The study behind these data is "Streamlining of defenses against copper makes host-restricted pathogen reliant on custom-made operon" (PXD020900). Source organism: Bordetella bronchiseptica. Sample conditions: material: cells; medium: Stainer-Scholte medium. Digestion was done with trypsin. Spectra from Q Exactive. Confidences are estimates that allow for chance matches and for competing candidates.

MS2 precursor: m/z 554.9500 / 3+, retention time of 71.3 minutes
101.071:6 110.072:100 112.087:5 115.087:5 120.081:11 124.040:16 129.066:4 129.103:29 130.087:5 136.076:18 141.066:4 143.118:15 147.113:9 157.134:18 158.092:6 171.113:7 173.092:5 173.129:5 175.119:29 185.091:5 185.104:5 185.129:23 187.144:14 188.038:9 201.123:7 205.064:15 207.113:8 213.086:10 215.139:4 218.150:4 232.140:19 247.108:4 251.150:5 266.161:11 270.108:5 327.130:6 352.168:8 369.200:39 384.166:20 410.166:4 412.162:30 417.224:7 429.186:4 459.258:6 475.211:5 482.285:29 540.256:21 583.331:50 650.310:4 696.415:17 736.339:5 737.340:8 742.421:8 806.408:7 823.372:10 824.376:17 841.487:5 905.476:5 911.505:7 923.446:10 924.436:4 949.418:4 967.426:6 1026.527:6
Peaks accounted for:
175.119  y1 +R
232.140  y2 +G
369.200  y3 +H
185.104  y3++
482.285  y4 +L
583.331  y5 +T
696.415  y6 +L
911.505  y9 +GGT
1026.527  y10 +D
412.162  b3 +(-17.03)-QYH
540.256  b4 +K
967.426  b9
158.092  y1-NH3
949.418  b9-H2O
475.211  b9-H2O++
247.108  a2
384.166  a3
185.091  internal PD-CO
187.144  internal TL-CO
213.086  internal PD
215.139  internal TL
251.150  internal LH
266.161  internal HK
270.108  internal PDG
327.130  internal PDGG
101.071  imm. Q
110.072  imm. H
112.087  imm. R-NH3
136.076  imm. Y
Sequences that fit: {"(-17.03)-QYHKPDGGTLTLHGR": "99%"}
Calculated monoisotopic mass: 1661.8274 Da | Precursor error: +0.5 ppm | Bond coverage: 10 of 14 | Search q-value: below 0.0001 | Protein's organism: Bordetella bronchiseptica | Measured neutral mass: 1661.828 Da | Order not fixed by the main ion series: Q1-H3, G7-T9